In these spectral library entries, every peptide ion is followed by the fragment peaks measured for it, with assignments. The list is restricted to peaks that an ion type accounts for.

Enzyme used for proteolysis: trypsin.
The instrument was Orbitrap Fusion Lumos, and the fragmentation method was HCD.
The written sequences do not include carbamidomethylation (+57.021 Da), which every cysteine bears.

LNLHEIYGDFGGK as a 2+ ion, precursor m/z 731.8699
102.055 / 8 <immonium E>
110.072 / 21 <immonium H>
120.081 / 48 <immonium F>
129.103 / 47 <y1-H2O>
130.087 / 12 <y1-NH3>
136.076 / 100 <immonium Y>
147.113 / 20 <y1>
200.140 / 6 <a2>
204.135 / 7 <y2>
228.135 / 14 <b2>
261.158 / 6 <y3>
408.227 / 8 <y4>
561.766 / 6 <y10 2+>
856.425 / 6 <y8>
985.472 / 7 <y9>
Confidence: near certain

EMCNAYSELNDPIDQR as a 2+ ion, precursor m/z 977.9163
133.043 / 17 <immonium C(cam)>
136.076 / 14 <immonium Y>
175.119 / 17 <y1>
186.088 / 6 <int(NA)>
228.135 / 6 <int(LN)>
233.096 / 6 <a2>
243.081 / 4 <b2-H2O>
261.091 / 4 <b2>
275.082 / 17 <int(CN)>
286.152 / 3 <y2-NH3>
303.178 / 75 <y2>
346.119 / 19 <int(CNA)>
403.112 / 15 <b3-H2O>
418.206 / 11 <y3>
421.122 / 7 <b3>
477.160 / 3 <int(MCNA)>
517.155 / 9 <b4-H2O>
518.139 / 4 <b4-NH3>
588.192 / 36 <b5-H2O>
606.203 / 15 <b5>
611.319 / 4 <y5-NH3>
628.343 / 100 <y5>
743.370 / 16 <y6>
769.268 / 4 <b6>
857.413 / 25 <y7>
970.497 / 24 <y8>
1099.540 / 17 <y9>
1169.552 / 5 <y10-NH3>
1186.571 / 52 <y10>
1332.621 / 5 <y11-NH3>
1349.635 / 29 <y11>
1420.671 / 7 <y12>
1534.713 / 4 <y13>
Confidence: near certain